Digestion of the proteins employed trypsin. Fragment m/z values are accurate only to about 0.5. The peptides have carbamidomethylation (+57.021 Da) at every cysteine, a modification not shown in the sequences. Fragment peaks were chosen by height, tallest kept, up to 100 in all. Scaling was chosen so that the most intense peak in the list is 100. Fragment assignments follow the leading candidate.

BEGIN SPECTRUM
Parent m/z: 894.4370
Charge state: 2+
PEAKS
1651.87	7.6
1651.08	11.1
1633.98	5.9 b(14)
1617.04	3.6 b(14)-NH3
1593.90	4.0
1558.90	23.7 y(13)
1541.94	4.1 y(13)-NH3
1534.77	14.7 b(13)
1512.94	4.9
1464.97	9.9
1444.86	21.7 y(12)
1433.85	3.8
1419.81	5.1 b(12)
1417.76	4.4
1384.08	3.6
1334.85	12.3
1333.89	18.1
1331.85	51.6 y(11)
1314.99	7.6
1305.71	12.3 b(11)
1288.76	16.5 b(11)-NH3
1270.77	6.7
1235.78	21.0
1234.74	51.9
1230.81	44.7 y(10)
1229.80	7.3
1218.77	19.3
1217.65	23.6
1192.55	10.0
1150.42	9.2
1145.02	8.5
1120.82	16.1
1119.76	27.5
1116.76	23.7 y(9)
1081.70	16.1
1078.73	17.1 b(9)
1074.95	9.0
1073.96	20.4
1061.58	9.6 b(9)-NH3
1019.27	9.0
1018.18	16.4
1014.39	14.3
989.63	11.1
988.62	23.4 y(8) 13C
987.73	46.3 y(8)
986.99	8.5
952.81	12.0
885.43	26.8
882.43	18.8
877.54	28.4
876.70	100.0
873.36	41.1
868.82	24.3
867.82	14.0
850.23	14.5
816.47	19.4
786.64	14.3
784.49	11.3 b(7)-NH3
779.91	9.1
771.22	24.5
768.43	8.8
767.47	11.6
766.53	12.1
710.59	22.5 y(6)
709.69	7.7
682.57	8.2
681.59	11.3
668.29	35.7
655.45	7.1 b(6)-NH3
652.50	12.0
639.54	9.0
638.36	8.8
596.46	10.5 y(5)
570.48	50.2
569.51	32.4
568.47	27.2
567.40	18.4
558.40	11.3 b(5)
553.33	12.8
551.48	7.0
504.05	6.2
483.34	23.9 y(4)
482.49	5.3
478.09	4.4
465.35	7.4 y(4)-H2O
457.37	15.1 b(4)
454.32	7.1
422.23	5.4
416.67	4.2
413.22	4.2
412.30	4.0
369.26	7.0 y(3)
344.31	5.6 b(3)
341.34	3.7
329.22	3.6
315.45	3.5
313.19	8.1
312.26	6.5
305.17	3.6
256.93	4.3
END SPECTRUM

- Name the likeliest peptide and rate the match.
  1) TQNLTNENYNINDVK[+8.0142], probability 99%

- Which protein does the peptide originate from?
  Sensor protein VraS (vraS, Q7A2Q0), residues 125 to 139.

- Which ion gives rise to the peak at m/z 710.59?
  That peak, m/z 710.59, is y(6): the last 6 residues (NINDVK), charge 1+.

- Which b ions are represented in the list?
  b3, b4, b5, b9, b11, b12, b13 and b14.

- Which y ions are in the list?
  y3, y4, y5, y6, y8, y9, y10, y11, y12 and y13.